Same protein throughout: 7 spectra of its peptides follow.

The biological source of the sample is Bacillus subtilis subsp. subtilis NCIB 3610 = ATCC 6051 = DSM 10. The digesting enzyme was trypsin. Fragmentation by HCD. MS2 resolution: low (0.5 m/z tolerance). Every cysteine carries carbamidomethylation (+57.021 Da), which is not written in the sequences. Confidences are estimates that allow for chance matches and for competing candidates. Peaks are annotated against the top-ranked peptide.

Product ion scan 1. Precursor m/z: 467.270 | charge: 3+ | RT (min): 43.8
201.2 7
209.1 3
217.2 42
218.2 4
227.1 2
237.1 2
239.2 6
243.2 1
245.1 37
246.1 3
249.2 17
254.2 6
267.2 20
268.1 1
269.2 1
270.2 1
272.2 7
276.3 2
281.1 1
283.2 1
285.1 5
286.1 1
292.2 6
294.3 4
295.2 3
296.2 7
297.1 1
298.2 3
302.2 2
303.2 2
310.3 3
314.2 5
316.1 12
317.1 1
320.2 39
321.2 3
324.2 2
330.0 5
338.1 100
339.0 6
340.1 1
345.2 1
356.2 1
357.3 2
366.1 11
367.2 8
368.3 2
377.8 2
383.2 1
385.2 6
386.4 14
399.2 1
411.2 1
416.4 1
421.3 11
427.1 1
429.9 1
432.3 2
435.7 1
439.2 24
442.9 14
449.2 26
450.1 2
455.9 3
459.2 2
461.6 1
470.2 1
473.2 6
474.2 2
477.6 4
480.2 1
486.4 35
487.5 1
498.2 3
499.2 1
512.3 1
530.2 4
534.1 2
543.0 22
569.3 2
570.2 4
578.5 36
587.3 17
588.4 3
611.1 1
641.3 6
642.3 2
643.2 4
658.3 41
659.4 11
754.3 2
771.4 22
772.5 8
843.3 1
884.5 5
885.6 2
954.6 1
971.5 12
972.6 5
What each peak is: {"y4": 473.2, "y4++": 237.1, "y5": 587.3, "y6": 658.3, "y7": 771.4, "y7++": 386.4, "y8": 884.5, "y8++": 442.9, "y9": 971.5, "y9++": 486.4, "y10++": 543.0, "y11++": 578.5, "b2": 245.1, "b3": 316.1, "y2-H2O": 285.1, "y6-NH3": 641.3, "b5-H2O": 498.2, "a2": 217.2, "y4 13C": 474.2, "b5-H2O 13C": 499.2, "y5 13C": 588.4, "y6-NH3 13C": 642.3, "y6 13C": 659.4, "y7 13C": 772.5, "y8 13C": 885.6, "y9 13C": 972.6}
Call: DEALSLIANGLRK
Confidence: 0.99
Lower-ranked matches: none found

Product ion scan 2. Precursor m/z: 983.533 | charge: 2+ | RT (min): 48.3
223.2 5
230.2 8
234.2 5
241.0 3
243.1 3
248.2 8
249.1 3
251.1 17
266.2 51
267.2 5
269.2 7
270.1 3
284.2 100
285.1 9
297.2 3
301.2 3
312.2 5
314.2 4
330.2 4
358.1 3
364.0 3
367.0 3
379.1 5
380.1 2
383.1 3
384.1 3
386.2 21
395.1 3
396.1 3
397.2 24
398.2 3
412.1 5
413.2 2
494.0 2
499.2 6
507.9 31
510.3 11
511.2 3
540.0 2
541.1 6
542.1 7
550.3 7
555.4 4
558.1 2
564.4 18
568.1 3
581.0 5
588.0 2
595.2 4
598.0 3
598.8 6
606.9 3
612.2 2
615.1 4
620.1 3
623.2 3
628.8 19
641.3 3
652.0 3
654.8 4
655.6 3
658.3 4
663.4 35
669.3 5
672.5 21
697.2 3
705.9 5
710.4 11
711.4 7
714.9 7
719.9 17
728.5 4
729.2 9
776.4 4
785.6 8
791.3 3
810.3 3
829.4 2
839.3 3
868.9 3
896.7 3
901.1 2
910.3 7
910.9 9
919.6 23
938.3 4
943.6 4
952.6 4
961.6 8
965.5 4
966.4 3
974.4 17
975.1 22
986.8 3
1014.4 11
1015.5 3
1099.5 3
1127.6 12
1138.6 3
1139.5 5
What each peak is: {"y2": 284.2, "y3": 397.2, "y4": 510.3, "y6": 710.4, "y8": 952.6, "b2": 230.2, "b3": 386.2, "b6": 669.3, "b7": 829.4, "b9": 1014.4, "b9++": 507.9, "b10": 1127.6, "b10++": 564.4, "b11++": 628.8, "b12++": 672.5, "b14++": 785.6, "y2-H2O": 266.2, "b12-H2O++": 663.4, "b13-H2O++": 719.9, "a3": 358.1, "prec-H2O++": 974.4, "y3 13C": 398.2, "y4 13C": 511.2, "b9 13C": 1015.5}
Call: TQRPSVCNAIESLLIHK
Confidence: 0.99
Lower-ranked matches: none found

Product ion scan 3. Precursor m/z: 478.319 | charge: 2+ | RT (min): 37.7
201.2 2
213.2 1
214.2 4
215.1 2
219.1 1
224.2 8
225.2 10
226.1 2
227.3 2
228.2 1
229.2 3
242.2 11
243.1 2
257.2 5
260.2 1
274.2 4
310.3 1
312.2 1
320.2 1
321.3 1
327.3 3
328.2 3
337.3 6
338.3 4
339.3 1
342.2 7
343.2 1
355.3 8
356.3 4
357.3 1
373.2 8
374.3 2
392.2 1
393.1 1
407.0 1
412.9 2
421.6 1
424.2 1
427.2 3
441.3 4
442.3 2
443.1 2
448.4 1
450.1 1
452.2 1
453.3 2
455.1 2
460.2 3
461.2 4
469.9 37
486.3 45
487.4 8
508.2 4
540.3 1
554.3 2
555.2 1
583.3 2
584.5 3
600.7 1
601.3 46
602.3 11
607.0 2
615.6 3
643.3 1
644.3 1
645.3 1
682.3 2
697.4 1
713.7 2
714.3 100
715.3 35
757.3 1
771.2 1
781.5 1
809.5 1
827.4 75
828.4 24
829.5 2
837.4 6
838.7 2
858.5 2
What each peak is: {"y2": 274.2, "y3": 373.2, "y4": 486.3, "y5": 601.3, "y6": 714.3, "y7": 827.4, "b2": 242.2, "y2-NH3": 257.2, "b2-H2O": 224.2, "b2-NH3": 225.2, "b3-H2O": 337.3, "b4-NH3": 453.3, "a2": 214.2, "a3": 327.3, "y3 13C": 374.3, "y4 13C": 487.4, "y5 13C": 602.3, "y6 13C": 715.3, "y7 13C": 828.4}
Call: KLIDLVVR
Confidence: 0.99
Lower-ranked matches: none found

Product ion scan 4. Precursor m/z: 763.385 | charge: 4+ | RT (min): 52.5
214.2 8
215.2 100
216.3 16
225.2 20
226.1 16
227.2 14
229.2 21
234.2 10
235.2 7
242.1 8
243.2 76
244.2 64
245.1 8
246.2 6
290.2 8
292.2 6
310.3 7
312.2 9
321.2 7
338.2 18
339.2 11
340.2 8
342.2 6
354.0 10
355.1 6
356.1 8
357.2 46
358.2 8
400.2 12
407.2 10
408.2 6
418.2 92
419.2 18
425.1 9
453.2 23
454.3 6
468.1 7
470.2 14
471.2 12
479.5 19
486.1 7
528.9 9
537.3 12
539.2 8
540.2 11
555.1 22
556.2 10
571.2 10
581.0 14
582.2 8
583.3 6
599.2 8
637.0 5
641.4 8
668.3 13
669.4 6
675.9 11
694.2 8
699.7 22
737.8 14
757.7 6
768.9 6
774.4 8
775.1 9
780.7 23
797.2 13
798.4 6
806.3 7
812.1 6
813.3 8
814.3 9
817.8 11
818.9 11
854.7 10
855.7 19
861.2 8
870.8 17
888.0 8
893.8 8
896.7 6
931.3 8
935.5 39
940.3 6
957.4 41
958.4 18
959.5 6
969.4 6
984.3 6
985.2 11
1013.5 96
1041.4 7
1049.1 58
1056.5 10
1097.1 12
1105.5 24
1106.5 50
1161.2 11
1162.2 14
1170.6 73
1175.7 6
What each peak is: {"y2": 234.2, "y3": 321.2, "y4": 418.2, "y5": 555.1, "y6": 668.3, "y8": 957.4, "y9": 1056.5, "y9++": 528.9, "y14++": 814.3, "y15++": 870.8, "y18+++": 675.9, "y20++": 1105.5, "b2": 243.2, "b3": 356.1, "b5": 599.2, "y4-H2O": 400.2, "b2-H2O": 225.2, "b3-H2O": 338.2, "b4-H2O": 453.2, "a2": 215.2, "y4 13C": 419.2, "b4-H2O 13C": 454.3, "y5 13C": 556.2, "y6 13C": 669.4, "y8 13C": 958.4}
Call: ELLDQLENAGVEIRGDELVCELHPSSK
Confidence: 0.99
Lower-ranked matches: none found

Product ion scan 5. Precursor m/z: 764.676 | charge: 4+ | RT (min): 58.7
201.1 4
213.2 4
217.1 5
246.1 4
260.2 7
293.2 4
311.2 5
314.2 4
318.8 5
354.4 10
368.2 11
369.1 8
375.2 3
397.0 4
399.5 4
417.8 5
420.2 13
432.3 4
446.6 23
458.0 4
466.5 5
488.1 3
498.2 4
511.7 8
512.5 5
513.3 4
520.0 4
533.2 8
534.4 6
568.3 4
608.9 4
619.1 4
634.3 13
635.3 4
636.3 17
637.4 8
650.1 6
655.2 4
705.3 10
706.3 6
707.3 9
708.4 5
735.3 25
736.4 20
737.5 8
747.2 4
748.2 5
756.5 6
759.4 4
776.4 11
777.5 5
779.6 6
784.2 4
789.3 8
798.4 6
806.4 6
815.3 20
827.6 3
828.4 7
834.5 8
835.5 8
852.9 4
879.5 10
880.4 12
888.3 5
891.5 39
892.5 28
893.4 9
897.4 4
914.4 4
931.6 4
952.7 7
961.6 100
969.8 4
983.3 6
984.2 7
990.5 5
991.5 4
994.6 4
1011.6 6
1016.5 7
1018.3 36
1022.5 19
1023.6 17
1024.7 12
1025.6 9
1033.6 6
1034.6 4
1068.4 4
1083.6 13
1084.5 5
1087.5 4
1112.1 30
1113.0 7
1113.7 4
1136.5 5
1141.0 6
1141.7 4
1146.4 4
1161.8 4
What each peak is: {"y2": 260.2, "y3": 420.2, "y4": 533.2, "y5": 634.3, "y6": 705.3, "y7": 776.4, "y9": 990.5, "y15++": 815.3, "y16++": 879.5, "b6": 636.3, "b7": 735.3, "b7++": 368.2, "b8": 834.5, "b10": 1022.5, "a7": 707.3, "b9++ or y8++": 446.6, "b9 or y8": 891.5, "y5 13C": 635.3, "b6 13C": 637.4, "y6 13C": 706.3, "y7 13C": 777.5, "y9 13C": 991.5}
Call: IRVPLGVVGMIYEARPNVTVDAATLCLK
Confidence: 0.99
Lower-ranked matches: none found

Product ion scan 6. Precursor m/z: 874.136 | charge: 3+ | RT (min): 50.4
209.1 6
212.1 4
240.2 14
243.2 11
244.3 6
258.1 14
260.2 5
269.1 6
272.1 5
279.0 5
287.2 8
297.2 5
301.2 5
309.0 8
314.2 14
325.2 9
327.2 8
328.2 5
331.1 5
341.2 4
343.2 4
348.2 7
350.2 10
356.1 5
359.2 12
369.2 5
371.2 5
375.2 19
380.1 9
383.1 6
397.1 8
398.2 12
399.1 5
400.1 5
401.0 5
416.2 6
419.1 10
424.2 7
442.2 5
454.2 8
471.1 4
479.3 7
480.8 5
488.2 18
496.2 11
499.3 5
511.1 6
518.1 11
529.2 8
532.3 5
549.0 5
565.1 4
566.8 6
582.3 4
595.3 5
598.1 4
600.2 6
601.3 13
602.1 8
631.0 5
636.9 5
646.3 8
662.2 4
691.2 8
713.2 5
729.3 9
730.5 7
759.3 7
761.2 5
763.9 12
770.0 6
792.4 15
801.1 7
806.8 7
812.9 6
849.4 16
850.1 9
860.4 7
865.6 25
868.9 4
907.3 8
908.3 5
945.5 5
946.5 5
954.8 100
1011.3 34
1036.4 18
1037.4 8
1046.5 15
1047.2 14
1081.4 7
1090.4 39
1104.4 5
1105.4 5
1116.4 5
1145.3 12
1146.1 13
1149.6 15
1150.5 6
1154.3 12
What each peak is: {"y6": 691.2, "y7": 792.4, "y8": 907.3, "y9": 1036.4, "y10": 1149.6, "y15++": 849.4, "y17++": 954.8, "y18++": 1011.3, "y19++": 1046.5, "y20++": 1090.4, "y21++": 1154.3, "b3": 314.2, "b4": 442.2, "b5": 529.2, "b6": 600.2, "b7": 713.2, "b4-H2O": 424.2, "b6-H2O": 582.3, "y8 13C": 908.3, "y9 13C": 1037.4, "y10 13C": 1150.5}
Call: ALEQSALPIHAVQLIEDTSRETAK
Confidence: 0.99
Lower-ranked matches: none found

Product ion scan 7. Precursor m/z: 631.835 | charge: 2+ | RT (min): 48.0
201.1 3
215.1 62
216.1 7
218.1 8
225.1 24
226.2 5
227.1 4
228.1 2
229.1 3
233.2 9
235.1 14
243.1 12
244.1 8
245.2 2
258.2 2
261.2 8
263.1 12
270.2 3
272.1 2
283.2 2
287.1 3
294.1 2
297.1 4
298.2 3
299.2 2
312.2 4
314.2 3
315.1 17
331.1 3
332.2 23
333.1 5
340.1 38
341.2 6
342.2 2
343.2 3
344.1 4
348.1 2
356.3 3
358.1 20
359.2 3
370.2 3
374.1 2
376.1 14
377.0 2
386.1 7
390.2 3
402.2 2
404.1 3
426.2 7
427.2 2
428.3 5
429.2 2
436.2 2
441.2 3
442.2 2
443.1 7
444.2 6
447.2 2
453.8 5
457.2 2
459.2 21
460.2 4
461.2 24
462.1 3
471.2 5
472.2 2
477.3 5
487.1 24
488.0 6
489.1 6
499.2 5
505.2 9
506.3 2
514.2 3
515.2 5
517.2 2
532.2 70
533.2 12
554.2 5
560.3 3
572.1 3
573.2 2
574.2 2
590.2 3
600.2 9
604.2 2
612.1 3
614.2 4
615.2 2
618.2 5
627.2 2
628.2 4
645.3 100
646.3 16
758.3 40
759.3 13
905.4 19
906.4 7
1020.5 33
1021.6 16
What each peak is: {"y2": 218.1, "y3": 332.2, "y4": 461.2, "y5": 532.2, "y6": 645.3, "y7": 758.3, "y8": 905.4, "y9": 1020.5, "b2": 243.1, "b3": 358.1, "b4": 505.2, "b5": 618.2, "y2-NH3": 201.1, "y3-NH3": 315.1, "y5-H2O": 514.2, "y5-NH3": 515.2, "b2-H2O": 225.1, "b3-H2O": 340.1, "b4-H2O": 487.1, "a2": 215.1, "a4": 477.3, "b3 13C": 359.2, "y4 13C": 462.1, "b4-H2O 13C": 488.0, "b4 13C": 506.3, "y5 13C": 533.2, "y6 13C": 646.3, "y7 13C": 759.3, "y8 13C": 906.4, "y9 13C": 1021.6}
Call: ELDFLLAENAK
Confidence: 0.99
Lower-ranked matches: none found

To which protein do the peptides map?
Gamma-glutamyl phosphate reductase (proA, P39821).

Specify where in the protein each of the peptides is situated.
DEALSLIANGLRK (27-39), ELDFLLAENAK (40-50), IRVPLGVVGMIYEARPNVTVDAATLCLK (110-137), ALEQSALPIHAVQLIEDTSRETAK (164-187), KLIDLVVR (206-213), TQRPSVCNAIESLLIHK (249-265), ELLDQLENAGVEIRGDELVCELHPSSK (274-300).

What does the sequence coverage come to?
A total of 128 of 415 residues (31%).